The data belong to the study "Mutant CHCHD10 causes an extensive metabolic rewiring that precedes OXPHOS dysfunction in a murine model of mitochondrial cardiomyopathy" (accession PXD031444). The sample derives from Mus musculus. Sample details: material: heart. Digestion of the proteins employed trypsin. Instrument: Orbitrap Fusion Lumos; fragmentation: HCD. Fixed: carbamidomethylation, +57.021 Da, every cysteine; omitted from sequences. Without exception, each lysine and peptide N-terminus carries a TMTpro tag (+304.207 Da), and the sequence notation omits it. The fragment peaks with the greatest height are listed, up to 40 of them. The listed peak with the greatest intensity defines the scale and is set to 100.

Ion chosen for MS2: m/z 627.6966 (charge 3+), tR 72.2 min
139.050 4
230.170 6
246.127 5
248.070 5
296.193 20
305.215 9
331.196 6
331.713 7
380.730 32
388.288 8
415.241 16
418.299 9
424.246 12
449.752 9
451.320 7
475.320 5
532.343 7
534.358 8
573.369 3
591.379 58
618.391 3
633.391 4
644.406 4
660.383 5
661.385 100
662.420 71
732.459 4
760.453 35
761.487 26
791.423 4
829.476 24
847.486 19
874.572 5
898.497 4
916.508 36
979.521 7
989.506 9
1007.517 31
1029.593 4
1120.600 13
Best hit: LGGEVSCLVAGT[Dehydrated]K
Confidence in the match: 0.90
Modifications: dehydration on T12
Formula: C70[13C]14H143N17[15N]4O24S
Theoretical neutral mass: 1880.0687 Da
Precursor error: -0.4 ppm
Intensity explained: 76%
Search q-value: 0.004
Source protein: Electron transfer flavoprotein subunit alpha, mitochondrial (Etfa, Q99LC5)
Organism: Mus musculus
Precursor neutral mass: 1880.068 Da
Fragment ions:
ion	m/z
y1	451.320
y2	534.358
y3	591.379
y3^2	296.193
y4	662.420
y4^2	331.713
y5	761.487
y6	874.572
b1	418.299
b2	475.320
b3	532.343
b4	661.385
b5	760.453
b6	847.486
b7	1007.517
b8	1120.600
y3-18	573.369
y4-18	644.406
b6-18	829.476
b7-18	989.506
a4	633.391
a5	732.459
a7	979.521
SC internal	248.070
whole tag	305.215